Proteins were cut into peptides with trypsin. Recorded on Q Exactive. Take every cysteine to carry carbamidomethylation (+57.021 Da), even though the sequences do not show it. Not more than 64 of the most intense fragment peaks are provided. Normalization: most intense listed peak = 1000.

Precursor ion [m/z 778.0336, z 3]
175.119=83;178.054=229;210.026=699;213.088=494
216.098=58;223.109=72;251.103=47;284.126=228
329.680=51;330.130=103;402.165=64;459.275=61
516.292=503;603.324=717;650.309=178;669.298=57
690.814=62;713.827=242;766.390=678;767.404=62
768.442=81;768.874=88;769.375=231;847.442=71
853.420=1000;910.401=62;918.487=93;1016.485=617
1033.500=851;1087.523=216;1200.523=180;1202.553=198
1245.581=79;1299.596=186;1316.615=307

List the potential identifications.
KLENFSQADPDAYSYSGGLNR 99%

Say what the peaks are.
mz,ion
175.119,y1
459.275,y4
516.292,y5
603.324,y6
766.390,y7
853.420,y8
1016.485,y9
1087.523,y10
1202.553,y11
1299.596,y12
650.309,y12(2+)
847.442,b7
1033.500,b9
1245.581,b11
1316.615,b12
213.088,int. DP
216.098,int. SQ
223.109,int. YS-CO
251.103,int. YS
284.126,int. ADP
402.165,int. SQAD